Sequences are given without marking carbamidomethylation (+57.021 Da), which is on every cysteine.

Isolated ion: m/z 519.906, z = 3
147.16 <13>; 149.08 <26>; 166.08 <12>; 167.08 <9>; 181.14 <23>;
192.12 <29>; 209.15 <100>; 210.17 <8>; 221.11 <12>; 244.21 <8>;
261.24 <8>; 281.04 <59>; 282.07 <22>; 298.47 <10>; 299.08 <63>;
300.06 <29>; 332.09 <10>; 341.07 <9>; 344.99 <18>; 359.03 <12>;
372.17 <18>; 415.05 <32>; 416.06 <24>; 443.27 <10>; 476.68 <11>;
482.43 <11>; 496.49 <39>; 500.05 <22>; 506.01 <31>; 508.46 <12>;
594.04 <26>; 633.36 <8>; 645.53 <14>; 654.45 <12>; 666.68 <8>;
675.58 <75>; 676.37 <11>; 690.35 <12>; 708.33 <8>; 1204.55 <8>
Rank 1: AHYGGFTVQNEANK and a sodium ion in place of a proton (+21.982 Da), position not fixed by the fragments
Estimated probability: 90%
Competing matches: none
Measured neutral mass: 1556.696 Da
Explained peaks: b2 at 209.15, y12^2+ at 675.58, y5^2+ at 299.08, y13^3+ at 496.49, y11^2+ at 594.04, a2 at 181.14, b3 at 372.17, y1 at 147.16, y3 at 332.09, b6 at 633.36, y2 at 261.24, y6-NH3 at 708.33, y2-NH3 at 244.21

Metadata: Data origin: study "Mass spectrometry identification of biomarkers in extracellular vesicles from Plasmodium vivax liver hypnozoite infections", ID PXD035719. Plasma EVs isolated by size-exclusion chromatography, digested with PreOmics kit, analysed on EASY-nLC 1200 with Orbitrap Fusion Lumos, DDA, 90 min gradient. Proteins were cut into peptides with trypsin. Acquisition: HCD on Orbitrap Fusion Lumos. Fragment masses are of low resolution, good to about 0.5 m/z.